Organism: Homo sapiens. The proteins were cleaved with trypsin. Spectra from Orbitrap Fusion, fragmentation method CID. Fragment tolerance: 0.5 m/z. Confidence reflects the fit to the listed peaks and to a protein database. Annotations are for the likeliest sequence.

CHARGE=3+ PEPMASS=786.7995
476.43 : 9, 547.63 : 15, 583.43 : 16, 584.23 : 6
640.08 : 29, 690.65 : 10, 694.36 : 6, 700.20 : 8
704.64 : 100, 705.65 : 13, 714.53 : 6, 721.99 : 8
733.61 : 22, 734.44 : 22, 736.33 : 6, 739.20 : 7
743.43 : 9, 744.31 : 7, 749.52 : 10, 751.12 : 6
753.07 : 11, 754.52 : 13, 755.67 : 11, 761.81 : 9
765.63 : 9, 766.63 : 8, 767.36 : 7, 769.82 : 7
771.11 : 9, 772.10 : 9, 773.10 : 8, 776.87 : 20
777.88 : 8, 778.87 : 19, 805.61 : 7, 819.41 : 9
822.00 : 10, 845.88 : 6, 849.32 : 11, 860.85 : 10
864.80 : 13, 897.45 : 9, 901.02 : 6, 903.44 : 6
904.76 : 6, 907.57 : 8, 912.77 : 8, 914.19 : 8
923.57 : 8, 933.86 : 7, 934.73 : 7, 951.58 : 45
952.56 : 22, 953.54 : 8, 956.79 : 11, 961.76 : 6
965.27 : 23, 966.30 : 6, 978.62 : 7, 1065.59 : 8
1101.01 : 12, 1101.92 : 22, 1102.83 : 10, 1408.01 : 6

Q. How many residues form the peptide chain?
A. The peptide is 15 residues long.

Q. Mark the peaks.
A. 694.36 y4 | 951.58 y6 | 476.43 y6^2+ | 965.27 y13^2+ | 583.43 b7^2+ | 640.08 b8^2+ | 1408.01 b9 | 704.64 b9^2+ | 753.07 b10^2+ | 907.57 y12-H2O^2+ | 952.56 y6 iso1

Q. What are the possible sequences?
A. [TMT6plex]-TVPK[TMT6plex]PIALEPC[Carbamidomethyl]FGNK[TMT6plex] - near certain, 99%

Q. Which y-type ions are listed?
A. y4, y6 and y13.